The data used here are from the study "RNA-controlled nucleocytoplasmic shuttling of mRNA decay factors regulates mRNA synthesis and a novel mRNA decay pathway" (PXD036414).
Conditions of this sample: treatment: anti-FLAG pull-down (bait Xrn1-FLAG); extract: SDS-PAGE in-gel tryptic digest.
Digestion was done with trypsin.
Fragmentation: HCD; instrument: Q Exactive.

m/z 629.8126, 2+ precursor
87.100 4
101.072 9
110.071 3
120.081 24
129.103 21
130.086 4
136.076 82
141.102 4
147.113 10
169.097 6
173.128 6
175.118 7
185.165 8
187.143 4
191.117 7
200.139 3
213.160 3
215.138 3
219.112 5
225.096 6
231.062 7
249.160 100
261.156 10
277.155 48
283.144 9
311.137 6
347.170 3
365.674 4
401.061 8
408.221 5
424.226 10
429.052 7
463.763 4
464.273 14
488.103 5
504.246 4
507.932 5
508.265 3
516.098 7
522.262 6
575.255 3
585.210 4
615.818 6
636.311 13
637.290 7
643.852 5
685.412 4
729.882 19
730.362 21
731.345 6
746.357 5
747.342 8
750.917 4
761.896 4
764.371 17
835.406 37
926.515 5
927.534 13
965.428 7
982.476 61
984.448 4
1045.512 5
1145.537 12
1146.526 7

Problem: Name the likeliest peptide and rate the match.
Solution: IYFAQNNFNK (99%)

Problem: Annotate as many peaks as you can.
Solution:
101.072: imm(Q)
120.081: imm(F)
129.103: y1-H2O
130.086: y1-NH3
136.076: imm(Y)
147.113: y1
191.117: int. FA-CO
219.112: int. FA
249.160: a2
261.156: y2
277.155: b2
283.144: int. YF-CO
311.137: int. YF
347.170: int. FAQ
408.221: y3
424.226: b3
522.262: y4
636.311: y5
747.342: y6-NH3
764.371: y6
835.406: y7
982.476: y8
1145.537: y9

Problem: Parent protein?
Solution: Anaphase-promoting complex subunit CDC16 (CDC16, P09798), residues 368 to 377.